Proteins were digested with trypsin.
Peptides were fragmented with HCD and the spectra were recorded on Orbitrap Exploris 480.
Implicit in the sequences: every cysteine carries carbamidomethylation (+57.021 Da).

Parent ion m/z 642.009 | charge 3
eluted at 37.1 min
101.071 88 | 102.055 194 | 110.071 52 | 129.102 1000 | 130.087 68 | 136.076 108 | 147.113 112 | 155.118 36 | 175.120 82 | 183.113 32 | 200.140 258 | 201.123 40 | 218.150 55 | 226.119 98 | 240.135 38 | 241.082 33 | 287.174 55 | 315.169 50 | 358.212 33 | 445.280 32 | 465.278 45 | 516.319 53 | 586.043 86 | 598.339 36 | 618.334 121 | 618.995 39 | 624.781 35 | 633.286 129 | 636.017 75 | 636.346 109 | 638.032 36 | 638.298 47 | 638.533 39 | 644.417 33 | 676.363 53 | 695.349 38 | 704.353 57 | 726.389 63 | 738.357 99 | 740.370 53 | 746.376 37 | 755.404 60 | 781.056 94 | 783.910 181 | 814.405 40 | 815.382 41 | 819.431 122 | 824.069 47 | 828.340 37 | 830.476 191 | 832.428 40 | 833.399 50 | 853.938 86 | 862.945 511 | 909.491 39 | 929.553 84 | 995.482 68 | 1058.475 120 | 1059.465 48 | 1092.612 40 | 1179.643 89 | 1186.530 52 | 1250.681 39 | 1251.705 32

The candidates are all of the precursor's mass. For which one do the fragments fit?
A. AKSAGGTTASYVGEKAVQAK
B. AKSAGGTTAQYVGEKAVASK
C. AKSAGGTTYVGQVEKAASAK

The answer is A. Matched b and y ions stand at 23 for A, 11 for B and 12 for C.

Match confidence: very high, 99%
Fragment ions:
- 129.102: y1-18
- 862.945: y18(2+)
- 200.140: b2
- 102.055: immonium E
- 830.476: y8
- 783.910: y16(2+)
- 819.431: y17(2+)
- 618.334: y19(3+)
- 147.113: y1
- 636.346: precursor-17(3+)
- 136.076: immonium Y
- 1179.643: y11
- 101.071: immonium Q
- 853.938: b18(2+)
- 929.553: y9
- 636.017: precursor-18(3+)
- 995.482: b11
- 130.087: y1-17
- 755.404: y15(2+)
- 287.174: b3
- 218.150: y2
- 676.363: y13(2+)
- 740.370: b16(2+)
- 516.319: y5
- 315.169: internal-GEK
- 465.278: y9(2+)
- 815.382: b10-17
- 201.123: y2-17
- 1092.612: y10
- 832.428: b10
- 814.405: b10-18
- 1250.681: y12
- 644.417: y6
- 358.212: b4
- 445.280: y4
- 183.113: b2-17